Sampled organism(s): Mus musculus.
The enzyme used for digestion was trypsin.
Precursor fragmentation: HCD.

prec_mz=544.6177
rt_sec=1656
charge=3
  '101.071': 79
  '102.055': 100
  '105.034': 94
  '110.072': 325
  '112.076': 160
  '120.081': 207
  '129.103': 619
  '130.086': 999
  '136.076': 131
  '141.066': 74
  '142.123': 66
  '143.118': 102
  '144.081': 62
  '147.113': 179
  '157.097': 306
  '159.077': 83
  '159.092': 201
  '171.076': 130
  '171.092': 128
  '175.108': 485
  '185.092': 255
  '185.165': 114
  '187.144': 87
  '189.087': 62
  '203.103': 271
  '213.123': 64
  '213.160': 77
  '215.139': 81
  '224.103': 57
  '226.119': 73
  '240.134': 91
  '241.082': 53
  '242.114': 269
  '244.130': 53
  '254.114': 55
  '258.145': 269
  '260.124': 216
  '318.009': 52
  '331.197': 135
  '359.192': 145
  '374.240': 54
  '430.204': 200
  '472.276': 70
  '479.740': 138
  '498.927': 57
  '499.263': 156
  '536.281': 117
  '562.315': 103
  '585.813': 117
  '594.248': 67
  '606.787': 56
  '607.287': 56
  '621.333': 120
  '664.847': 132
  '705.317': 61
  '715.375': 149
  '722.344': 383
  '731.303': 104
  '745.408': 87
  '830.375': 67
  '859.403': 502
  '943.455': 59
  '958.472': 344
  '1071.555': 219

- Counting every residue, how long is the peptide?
  Peptide length = 14 residues.

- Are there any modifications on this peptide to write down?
  Yes, it carries carbamidomethylation on C10.

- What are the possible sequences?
  1. TTTSAVIVHC[Carbamidomethyl]MRQK - 0.99

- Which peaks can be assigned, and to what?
  101.071 [immonium Q]; 110.072 [immonium H]; 129.103 [y1-H2O]; 130.086 [y1-NH3]; 141.066 [SA-H2O internal]; 147.113 [y1]; 159.077 [SA internal]; 171.076 [TS-H2O internal]; 175.108 [a2]; 185.092 [b2-H2O]; 185.165 [VI-CO internal]; 189.087 [TS internal]; 203.103 [b2]; 213.160 [VI internal]; 242.114 [TSA-H2O internal]; 258.145 [y2-NH3]; 260.124 [TSA internal]; 359.192 [TSAV internal]; 430.204 [y6^2]; 479.740 [y7^2]; 536.281 [y8^2]; 562.315 [y4]; 585.813 [y9^2]; 621.333 [y10^2]; 664.847 [y11^2]; 705.317 [y5-NH3]; 715.375 [y12^2]; 722.344 [y5]; 859.403 [y6]; 958.472 [y7]; 1071.555 [y8]

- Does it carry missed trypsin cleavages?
  1 found, after R12.

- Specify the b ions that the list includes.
  b2.